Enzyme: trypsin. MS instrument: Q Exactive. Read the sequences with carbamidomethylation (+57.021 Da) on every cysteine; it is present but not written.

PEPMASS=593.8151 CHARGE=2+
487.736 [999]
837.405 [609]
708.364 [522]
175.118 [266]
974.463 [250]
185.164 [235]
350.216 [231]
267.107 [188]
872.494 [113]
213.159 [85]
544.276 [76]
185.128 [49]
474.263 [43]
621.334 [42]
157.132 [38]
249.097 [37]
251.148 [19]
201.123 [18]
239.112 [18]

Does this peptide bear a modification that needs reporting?
No, none.

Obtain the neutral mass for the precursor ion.
1185.616 Da, found by subtracting 1.00728 from the m/z and multiplying the difference by 2.

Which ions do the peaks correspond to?
175.118 (y1 +R), 474.263 (y4 +GIE), 621.334 (y5 +F), 708.364 (y6 +S), 837.405 (y7 +E), 974.463 (y8 +H), 487.736 (y8^2), 544.276 (y9^2 +L), 213.159 (b2 +VL), 350.216 (b3 +H), 185.164 (a2), 239.112 (internal-HE-CO), 249.097 (internal-HE-H2O), 251.148 (internal-LH), 267.107 (internal-HE)

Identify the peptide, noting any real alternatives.
#1 VLHESFGIER (confidence 0.99)